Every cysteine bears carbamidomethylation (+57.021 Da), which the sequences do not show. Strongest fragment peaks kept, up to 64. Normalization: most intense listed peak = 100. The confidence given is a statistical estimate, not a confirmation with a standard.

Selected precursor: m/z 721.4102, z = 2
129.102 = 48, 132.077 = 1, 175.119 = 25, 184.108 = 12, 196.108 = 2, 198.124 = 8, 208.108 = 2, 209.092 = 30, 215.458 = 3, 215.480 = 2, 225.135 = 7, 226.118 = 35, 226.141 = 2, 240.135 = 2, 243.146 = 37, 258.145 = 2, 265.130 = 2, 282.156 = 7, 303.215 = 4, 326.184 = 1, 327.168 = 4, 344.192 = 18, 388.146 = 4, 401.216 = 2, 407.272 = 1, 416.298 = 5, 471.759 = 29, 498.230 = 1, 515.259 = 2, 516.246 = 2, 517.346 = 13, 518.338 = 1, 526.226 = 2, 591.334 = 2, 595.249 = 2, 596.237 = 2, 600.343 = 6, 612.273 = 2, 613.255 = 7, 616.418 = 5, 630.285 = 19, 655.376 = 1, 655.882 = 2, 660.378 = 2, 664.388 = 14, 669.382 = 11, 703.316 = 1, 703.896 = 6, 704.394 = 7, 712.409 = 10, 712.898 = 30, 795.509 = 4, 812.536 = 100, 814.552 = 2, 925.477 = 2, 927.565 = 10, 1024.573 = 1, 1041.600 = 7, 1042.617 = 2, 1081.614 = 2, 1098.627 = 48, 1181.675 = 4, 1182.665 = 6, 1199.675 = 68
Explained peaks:
ion	m/z
y1+	175.119
b2-H2O+	225.135
b2-NH3+	226.118
b2+	243.146
y2+	303.215
b3-H2O+	326.184
b3-NH3+	327.168
b3+	344.192
TGND internal	388.146
b4+	401.216
y3+	416.298
b5-NH3+	498.230
b5+	515.259
y4+	517.346
y11-H2O++	591.334
y11++	600.343
b6-H2O+	612.273
b6-NH3+	613.255
y5+	616.418
b6+	630.285
y12-NH3++	655.882
y12++	664.388
p-H2O++	712.409
p-NH3++	712.898
y7-NH3+	795.509
y7+	812.536
b9+	925.477
y8+	927.565
y9-NH3+	1024.573
y9+	1041.600
y10+	1098.627
y11-H2O+	1181.675
y11+	1199.675
Candidate: NKTGNDPVVTLKR (0.99)
Theoretical neutral mass: 1440.8049 Da; Error: +0.7 ppm; Share of listed intensity explained: 71%; Backbone bonds with an ion: 11 of 12; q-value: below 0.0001; Observed mass: 1440.806 Da; Order not fixed by the main ion series: P7-V8

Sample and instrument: Sample source (organism): Frankia alni ACN14a. Conditions of this sample: strain: ACN14a. The protein sample was treated with trypsin for digestion. Spectra were acquired on Q Exactive.